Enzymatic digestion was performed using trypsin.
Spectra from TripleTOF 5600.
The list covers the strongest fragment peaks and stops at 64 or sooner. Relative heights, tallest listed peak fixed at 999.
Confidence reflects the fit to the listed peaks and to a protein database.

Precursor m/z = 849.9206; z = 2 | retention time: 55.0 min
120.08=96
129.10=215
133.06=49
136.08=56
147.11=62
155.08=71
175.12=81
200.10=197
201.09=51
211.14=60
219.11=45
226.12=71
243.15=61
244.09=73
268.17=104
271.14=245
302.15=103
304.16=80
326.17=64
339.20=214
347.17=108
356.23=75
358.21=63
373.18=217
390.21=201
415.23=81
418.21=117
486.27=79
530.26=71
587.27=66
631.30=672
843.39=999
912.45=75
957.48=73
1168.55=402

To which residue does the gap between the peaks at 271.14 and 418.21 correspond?
The peaks are 147.07 apart, matching phenylalanine (F) with residue mass 147.07.

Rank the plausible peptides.
- AGAAFLPIDPDTPEER - almost certain

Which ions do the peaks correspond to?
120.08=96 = imm F
129.10=215 = n/a
133.06=49 = n/a
136.08=56 = n/a
147.11=62 = n/a
155.08=71 = n/a
175.12=81 = y1
200.10=197 = b3
201.09=51 = n/a
211.14=60 = internal LP
219.11=45 = internal AF
226.12=71 = n/a
243.15=61 = a4
244.09=73 = n/a
268.17=104 = n/a
271.14=245 = b4
302.15=103 = n/a
304.16=80 = y2
326.17=64 = n/a
339.20=214 = n/a
347.17=108 = internal GAAF
356.23=75 = n/a
358.21=63 = internal FLP
373.18=217 = n/a
390.21=201 = a5
415.23=81 = n/a
418.21=117 = b5
486.27=79 = n/a
530.26=71 = y4
587.27=66 = n/a
631.30=672 = y5
843.39=999 = y7
912.45=75 = n/a
957.48=73 = n/a
1168.55=402 = y10

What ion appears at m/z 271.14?
Peak m/z 271.14 -> b4: the first 4 residues (AGAA), charge 1+.

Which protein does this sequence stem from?
Surfactin synthase subunit 2 (srfAB, Q04747), residues 1569 to 1584.